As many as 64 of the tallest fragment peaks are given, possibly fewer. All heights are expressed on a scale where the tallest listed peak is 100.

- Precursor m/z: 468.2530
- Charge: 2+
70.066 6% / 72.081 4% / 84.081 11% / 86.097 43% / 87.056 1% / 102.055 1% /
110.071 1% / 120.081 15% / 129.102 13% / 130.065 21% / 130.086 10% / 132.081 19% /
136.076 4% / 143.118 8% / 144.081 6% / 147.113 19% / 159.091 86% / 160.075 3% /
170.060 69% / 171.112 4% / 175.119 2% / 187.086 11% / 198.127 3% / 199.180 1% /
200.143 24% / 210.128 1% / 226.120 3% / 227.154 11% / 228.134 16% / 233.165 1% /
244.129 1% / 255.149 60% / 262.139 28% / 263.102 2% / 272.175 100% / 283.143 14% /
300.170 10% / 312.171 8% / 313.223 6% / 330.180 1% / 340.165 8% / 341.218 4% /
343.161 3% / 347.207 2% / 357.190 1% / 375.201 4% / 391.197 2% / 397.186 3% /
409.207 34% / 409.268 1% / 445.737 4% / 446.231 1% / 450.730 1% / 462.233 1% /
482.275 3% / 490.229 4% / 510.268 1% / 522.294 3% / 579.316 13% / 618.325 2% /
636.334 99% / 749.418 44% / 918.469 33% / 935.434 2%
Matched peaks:
147.11,y1
262.14,y2
409.21,y3
522.29,y4
579.32,y5
636.33,y6
749.42,y7
300.17,b2
357.19,b3
129.10,y1-H2O
130.09,y1-NH3
244.13,y2-H2O
391.20,y3-H2O
618.33,y6-H2O
272.18,a2
143.12,internal-LG-CO
171.11,internal-LG
228.13,internal-LGG
263.10,internal-FD
341.22,internal-LGGI
375.20,internal-GGIF
84.08,imm. K-NH3
86.10,imm. L/I
120.08,imm. F
159.09,imm. W
Candidates, best first:
1. WLGGIFDK, probability 0.99
Modified residues: none
Molecular formula: C46H66N10O11
Monoisotopic mass: 934.4913 Da
Intensity explained: 62%
Observed mass: 934.491 Da

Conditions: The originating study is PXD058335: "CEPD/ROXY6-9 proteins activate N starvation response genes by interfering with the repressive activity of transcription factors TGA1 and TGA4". Derived from Arabidopsis thaliana. Sample details: strain: Col-0; material: root; treatment: biotin 150 µM, 1 h; extract: streptavidin pull-down of biotinylated proteins. For digestion, trypsin was used. Note that the instrument was Q Exactive HF. Processing: isotope clusters collapsed and converted to charge 1; other peaks left as measured.